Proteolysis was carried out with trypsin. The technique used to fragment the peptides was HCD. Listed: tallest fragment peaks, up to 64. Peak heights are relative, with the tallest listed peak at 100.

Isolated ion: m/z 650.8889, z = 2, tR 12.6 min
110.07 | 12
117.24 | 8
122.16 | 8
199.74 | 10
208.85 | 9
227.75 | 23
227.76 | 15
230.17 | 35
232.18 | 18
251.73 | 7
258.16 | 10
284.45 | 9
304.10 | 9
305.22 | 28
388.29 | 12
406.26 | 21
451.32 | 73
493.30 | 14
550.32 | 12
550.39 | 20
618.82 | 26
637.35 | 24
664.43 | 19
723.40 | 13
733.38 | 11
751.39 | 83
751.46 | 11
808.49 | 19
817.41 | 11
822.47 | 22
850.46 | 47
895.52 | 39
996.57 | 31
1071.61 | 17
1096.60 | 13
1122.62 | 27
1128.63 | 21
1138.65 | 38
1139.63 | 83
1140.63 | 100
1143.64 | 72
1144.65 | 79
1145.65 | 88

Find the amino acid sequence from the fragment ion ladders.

With a charge of 2+, the precursor at m/z 650.8889 amounts to 1299.763 Da as a neutral molecule.

y series, read from the C-terminus, starting from water plus a proton (19.018):
y1 451.32: +432.30 = K(+304.21)
y2 550.39: +99.07 = V
y3 664.43: +114.04 = N
y4 751.46: +87.03 = S
y5 808.49: +57.03 = G
y6 895.52: +87.03 = S
Gap between the last y ion and the whole peptide (MH+): 405.25 = T with the terminal +304.21

Reading the b ions from the N-terminus, with a proton (1.007) as the start:
b1 406.26: +405.25 = T with the terminal +304.21
b2 493.30: +87.04 = S
b3 550.32: +57.02 = G
b4 637.35: +87.03 = S
b5 751.39: +114.04 = N
b6 850.46: +99.07 = V
Taking water and the last b ion from MH+ leaves 432.30 = K(+304.21)

It matches (tmtpro)-TSGSNVK(tmtpro), which is 1299.764 Da by calculation.

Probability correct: 0.99
What each peak is: 751.39 is b5; 451.32 is y1; 850.46 is b6; 895.52 is y6; 305.22 is intact tag; 637.35 is b4; 822.47 is a6; 406.26 is b1; 550.39 is y2; 664.43 is y3; 808.49 is y5; 493.30 is b2; 723.40 is a5; 550.32 is b3; 751.46 is y4; 733.38 is b5-H2O